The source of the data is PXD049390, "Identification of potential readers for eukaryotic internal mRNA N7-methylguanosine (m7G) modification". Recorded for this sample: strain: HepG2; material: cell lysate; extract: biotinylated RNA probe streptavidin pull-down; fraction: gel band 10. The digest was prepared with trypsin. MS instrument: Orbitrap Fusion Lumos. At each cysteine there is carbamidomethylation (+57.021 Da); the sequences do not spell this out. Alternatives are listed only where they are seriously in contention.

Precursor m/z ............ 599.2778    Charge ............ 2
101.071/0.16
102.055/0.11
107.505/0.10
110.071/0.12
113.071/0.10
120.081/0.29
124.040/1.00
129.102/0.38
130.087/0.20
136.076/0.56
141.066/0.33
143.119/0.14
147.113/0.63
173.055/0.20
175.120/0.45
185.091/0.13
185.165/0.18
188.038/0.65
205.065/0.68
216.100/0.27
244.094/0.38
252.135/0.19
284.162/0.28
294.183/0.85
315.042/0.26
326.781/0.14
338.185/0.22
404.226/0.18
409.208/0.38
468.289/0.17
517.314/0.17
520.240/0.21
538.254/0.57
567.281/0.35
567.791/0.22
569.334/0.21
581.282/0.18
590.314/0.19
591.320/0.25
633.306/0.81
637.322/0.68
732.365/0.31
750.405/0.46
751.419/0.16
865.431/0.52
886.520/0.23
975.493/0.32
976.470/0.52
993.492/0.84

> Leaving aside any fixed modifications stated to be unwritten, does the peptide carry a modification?
Yes, the peptide bears oxidation on M2.

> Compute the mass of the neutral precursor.
Multiplying (m/z − 1.00728) by 2 gives a neutral mass of 1196.541 Da.

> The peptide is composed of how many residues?
Residue count: 10.

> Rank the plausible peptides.
  GM(ox)QDLVEDFK [confident]

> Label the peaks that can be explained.
immonium Q: 101.071
immonium E: 102.055
immonium F: 120.081
y1-H2O: 129.102
y1-NH3: 130.087
b2-CH4SO: 141.066
y1: 147.113
b2: 205.065
internal QD-CO: 216.100
internal QD: 244.094
y2: 294.183
y3: 409.208
y4-H2O: 520.240
y4: 538.254
prec-CH4SO++: 567.281
y5: 637.322
y6: 750.405
y7: 865.431
y8-NH3: 976.470
y8: 993.492

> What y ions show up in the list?
y1, y2, y3, y4, y5, y6, y7 and y8.

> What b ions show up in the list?
b2.

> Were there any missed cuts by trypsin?
It has none.

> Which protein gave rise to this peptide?
Keratin, type II cytoskeletal 6A (KRT6A, P02538), residues 241 to 250.